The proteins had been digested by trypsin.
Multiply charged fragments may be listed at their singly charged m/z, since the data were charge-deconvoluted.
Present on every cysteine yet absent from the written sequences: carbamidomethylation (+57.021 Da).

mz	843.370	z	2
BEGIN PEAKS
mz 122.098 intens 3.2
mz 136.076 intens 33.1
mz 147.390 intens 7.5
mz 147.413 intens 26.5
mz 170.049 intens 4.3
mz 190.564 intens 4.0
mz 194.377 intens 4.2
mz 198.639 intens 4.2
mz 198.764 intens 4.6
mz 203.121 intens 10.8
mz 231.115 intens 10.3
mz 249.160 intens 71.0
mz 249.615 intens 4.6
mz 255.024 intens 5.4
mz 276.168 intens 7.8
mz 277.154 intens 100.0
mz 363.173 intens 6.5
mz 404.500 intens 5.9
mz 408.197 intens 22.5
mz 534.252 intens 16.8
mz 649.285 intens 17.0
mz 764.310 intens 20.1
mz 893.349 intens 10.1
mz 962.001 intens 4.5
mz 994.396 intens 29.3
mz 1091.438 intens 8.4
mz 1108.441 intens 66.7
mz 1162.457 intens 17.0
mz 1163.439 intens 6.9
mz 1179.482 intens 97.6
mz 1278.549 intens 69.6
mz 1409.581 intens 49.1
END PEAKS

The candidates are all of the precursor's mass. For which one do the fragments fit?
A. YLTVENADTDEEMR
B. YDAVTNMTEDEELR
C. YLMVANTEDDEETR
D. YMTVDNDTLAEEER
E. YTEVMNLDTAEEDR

Option: C; peptide: YLMVANTEDDEETR.

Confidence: very high, 99%
Ions assigned: 136.076 is Y immonium | 203.121 is int. MV-CO | 231.115 is int. MV | 249.160 is a2+ | 276.168 is y2+ | 277.154 is b2+ | 408.197 is b3+ | 534.252 is y4+ | 649.285 is y5+ | 764.310 is y6+ | 893.349 is y7+ | 994.396 is y8+ | 1108.441 is y9+ | 1162.457 is y10-NH3+ | 1179.482 is y10+ | 1278.549 is y11+ | 1409.581 is y12+